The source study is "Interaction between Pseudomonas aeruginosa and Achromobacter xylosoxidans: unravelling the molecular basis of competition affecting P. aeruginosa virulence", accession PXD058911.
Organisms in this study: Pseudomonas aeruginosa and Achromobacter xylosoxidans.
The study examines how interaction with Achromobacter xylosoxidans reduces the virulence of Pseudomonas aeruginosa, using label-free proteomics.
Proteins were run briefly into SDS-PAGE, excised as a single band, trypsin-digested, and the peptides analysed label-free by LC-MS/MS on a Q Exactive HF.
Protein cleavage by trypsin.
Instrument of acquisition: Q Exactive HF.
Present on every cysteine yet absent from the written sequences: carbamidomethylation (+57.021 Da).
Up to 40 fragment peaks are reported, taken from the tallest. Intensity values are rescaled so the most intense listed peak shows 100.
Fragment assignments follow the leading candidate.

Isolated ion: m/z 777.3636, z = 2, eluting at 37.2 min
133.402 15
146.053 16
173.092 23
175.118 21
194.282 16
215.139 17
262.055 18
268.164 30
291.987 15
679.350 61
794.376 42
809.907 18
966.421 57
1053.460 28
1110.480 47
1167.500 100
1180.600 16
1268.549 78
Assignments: {"175.118": "y1", "679.350": "y7", "794.376": "y8", "966.421": "y10", "1053.460": "y11", "1110.480": "y12", "1167.500": "y13", "1268.549": "y14", "173.092": "b2", "268.164": "b3-H2O", "215.139": "int TL"}
Proposed sequence: ATLTGGSGDDGGGSFVR, 99%
Calculated monoisotopic mass: 1552.7118 Da; Precursor mass error: +0.6 ppm; Taxon: Alcaligenes xylosoxydans; Measured neutral mass: 1552.713 Da; Peptide ends: one end was not made by the enzyme; Residues the ladder does not order: A1-T2, G8-D9, G11-V16